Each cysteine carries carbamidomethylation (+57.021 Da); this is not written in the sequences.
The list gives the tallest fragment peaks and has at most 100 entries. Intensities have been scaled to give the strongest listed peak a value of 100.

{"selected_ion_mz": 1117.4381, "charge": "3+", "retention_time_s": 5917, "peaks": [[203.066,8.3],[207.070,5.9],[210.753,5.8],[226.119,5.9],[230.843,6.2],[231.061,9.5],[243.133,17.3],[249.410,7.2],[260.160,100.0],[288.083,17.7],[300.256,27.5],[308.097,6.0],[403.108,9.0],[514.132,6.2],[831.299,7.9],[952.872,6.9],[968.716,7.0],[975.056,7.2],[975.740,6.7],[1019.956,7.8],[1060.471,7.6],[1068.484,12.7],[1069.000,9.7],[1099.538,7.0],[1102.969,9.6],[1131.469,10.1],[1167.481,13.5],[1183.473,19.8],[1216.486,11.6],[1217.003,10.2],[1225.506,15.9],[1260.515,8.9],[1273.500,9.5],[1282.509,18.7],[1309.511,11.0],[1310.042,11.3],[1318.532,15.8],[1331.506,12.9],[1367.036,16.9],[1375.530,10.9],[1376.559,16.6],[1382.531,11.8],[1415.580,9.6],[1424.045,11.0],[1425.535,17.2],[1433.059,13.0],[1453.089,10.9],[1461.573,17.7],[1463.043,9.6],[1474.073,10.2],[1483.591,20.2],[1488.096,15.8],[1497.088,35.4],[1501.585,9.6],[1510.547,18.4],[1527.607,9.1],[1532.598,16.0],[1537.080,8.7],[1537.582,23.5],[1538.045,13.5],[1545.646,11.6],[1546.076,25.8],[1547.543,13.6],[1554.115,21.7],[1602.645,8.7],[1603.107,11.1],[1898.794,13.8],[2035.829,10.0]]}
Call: DDGDEEGLLTHSEEELEHSQDT(ph)DADDGALQ
Chance of being right: 0.55
Also possible: DDGDEEGLLTHSEEELEHS(ph)QDTDADDGALQ [0.40]
Positional isomers that this scan does not fully resolve.
Species: Homo sapiens
Neutral mass: 3349.292 Da
Ion assignments (first sequence): 203.07: a2+, 231.06: b2+, 243.13: y2-NH3+, 260.16: y2+, 288.08: b3+, 403.11: b4+, 514.13: b5-H2O+, 831.30: b8+, 1183.47: b21++, 1260.52: y22++, 1282.51: b23-H3PO4++, 1331.51: b23++, 1367.04: b24++, 1375.53: b25-H3PO4++, 1433.06: b26-H3PO4++, 1461.57: b27-H3PO4++, 1483.59: y14-H3PO4+, 1497.09: b28-H3PO4++, 1510.55: b27++, 1527.61: b14+, 1537.08: b28-H2O++, 1537.58: b28-NH3++, 1546.08: b28++, 1602.65: b29++, 1898.79: b17+, 2035.83: b18+

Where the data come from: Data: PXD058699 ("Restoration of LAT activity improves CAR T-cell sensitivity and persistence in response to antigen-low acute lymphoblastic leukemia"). The sample was prepared from Homo sapiens. Conditions of this sample: strain: Jurkat (CD22BBz CAR clone) co-incubated with NALM6; material: cells; time: 15 min co-incubation; extract: phosphopeptides (TiO2 and Fe-NTA enrichment); fraction: high pH fraction 5. The sample was digested using trypsin. Peptides were fragmented with HCD and the spectra were recorded on Q Exactive HF-X.